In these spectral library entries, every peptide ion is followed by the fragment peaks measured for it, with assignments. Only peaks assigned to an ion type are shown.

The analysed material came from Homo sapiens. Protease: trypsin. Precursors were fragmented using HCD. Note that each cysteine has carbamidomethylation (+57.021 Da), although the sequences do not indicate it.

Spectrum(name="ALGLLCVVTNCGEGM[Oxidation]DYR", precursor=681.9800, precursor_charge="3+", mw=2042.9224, moz=np.array([338.1820, 157.1340, 136.0759, 593.2684, 242.1506, 657.2675, 779.3331, 133.0433, 185.1290, 175.1195, 355.2345, 843.3284, 327.2385, 628.3502, 284.1968, 939.3604, 102.0551, 722.3112, 453.2121, 1154.4537, 373.1898, 1053.4031, 1218.4623, 1003.3558, 786.3122, 610.3386, 727.4154]), abundance=np.array([1000, 482, 456, 444, 389, 340, 314, 307, 271, 257, 235, 206, 174, 158, 154, 150, 136, 129, 114, 105, 99, 89, 86, 86, 85, 53, 45]), label=["y2", "a2", "immonium Y", "y5-CH4SO", "b3", "y5", "y7-CH4SO", "immonium C(cam)", "b2", "y1", "b4", "y7", "a4", "b6", "internal LGL", "y8-CH4SO", "immonium E", "y6-CH4SO", "y3", "y10-CH4SO", "internal LCV", "y9-CH4SO", "y10", "y8", "y6", "b6-H2O", "b7"])
Estimated confidence: near certain

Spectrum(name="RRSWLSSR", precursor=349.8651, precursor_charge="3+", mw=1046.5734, moz=np.array([569.2942, 175.1190, 462.2673, 158.0923, 446.2451, 262.1502, 648.3486, 159.0918, 112.0870, 735.3794, 157.1086, 437.2383, 200.6251, 383.2169, 343.8591, 682.3763, 245.1246]), abundance=np.array([1000, 882, 688, 298, 279, 249, 235, 222, 222, 212, 187, 136, 103, 96, 94, 88, 61]), label=["b4-NH3", "y1", "y4", "y1-NH3", "y7++", "y2", "y5", "immonium W", "immonium R-NH3", "y6", "b2++", "b7++", "b3++", "b3-NH3", "parent-H2O+++", "b5-NH3", "y2-NH3"])
Estimated confidence: near certain